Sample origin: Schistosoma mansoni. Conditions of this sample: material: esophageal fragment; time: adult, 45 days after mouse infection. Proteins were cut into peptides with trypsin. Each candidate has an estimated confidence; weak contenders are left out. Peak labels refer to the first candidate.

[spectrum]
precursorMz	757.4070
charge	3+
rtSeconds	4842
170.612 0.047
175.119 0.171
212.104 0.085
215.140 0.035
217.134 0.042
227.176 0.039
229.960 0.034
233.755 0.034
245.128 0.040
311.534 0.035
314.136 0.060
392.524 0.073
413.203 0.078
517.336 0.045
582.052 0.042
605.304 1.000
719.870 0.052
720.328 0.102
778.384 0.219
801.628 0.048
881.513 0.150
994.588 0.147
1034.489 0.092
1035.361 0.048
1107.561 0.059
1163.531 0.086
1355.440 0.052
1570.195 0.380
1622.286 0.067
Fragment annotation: y1 at 175.119, y5 at 605.304, y6 at 720.328, y9 at 1034.489, y10 at 1163.531, b8 at 881.513, b9 at 994.588, internal PF-CO at 217.134, internal LL at 227.176, internal PF at 245.128, internal PSE at 314.136, internal PSEV at 413.203
Matches: {"KLPSEVVQLLESNIDPFADR": "highly likely"}
Modified residues: none
Elemental formula: C101H164N26O33
Precursor mass error: +1.7 ppm
Cleavages seen: 7 of 19
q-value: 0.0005